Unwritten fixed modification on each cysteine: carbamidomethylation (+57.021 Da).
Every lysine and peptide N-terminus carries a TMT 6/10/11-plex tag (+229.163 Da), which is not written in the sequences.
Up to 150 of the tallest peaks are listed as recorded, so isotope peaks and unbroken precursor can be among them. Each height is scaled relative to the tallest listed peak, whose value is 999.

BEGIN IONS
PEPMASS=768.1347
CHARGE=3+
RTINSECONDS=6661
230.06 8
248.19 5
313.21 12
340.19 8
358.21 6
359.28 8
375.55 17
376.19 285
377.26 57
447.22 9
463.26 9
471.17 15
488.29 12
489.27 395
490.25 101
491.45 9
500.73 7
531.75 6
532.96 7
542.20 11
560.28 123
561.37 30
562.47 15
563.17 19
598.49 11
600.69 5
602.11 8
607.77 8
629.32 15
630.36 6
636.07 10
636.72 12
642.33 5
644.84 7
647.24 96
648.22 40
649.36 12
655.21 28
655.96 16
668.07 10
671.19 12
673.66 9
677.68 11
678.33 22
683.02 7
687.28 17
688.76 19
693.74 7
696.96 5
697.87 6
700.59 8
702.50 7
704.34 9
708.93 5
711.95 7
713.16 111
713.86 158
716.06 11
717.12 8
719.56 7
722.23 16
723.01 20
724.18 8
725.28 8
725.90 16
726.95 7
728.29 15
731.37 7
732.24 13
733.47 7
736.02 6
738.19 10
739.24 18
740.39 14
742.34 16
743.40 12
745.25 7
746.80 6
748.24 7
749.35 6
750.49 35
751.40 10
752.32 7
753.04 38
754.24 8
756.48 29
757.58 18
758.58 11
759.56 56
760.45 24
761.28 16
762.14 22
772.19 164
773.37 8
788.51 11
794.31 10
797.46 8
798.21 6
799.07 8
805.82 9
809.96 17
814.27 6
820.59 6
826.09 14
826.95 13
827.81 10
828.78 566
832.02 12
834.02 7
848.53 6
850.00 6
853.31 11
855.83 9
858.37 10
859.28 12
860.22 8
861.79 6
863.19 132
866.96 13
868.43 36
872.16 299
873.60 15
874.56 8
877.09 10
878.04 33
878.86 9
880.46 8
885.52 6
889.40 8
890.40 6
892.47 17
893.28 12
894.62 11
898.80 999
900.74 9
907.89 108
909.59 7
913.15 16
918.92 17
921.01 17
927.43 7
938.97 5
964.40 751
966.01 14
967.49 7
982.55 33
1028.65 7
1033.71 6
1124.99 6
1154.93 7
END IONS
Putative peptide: QQAVQLNIFTAVLSALK, 99%
Formula: C100[13C]8H182N24[15N]2O28
Theoretical neutral mass: 2301.3826 Da
Mass error: -0.1 ppm
Share of listed intensity explained: 72%
Cleavages seen: 5 of 16
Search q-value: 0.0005
Protein match: HEAT repeat-containing protein 5B (Heatr5b, Q8C547)
Position in protein: 819-835
Taxon: Mus musculus
Observed mass: 2301.382 Da
Assigned peaks: 376.19 = y1, 377.26 = y1 13C, 489.27 = y2, 490.25 = y2 13C, 560.28 = y3, 561.37 = y3 13C, 647.24 = y4, 648.22 = y4 13C, 713.16 = b11-H2O++, 756.48 = a5, 762.14 = precursor-H2O+++, 772.19 = b12++, 828.78 = b13++, 863.19 = b14-H2O++, 872.16 = b14++, 898.80 = b15-H2O++, 907.89 = b15++, 964.40 = b16++

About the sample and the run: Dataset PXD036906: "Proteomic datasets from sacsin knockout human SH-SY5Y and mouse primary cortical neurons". The sample was obtained from Mus musculus. Protein cleavage by trypsin. Note that fragmentation was by CID. Fragment masses are of low resolution, good to about 0.5 m/z.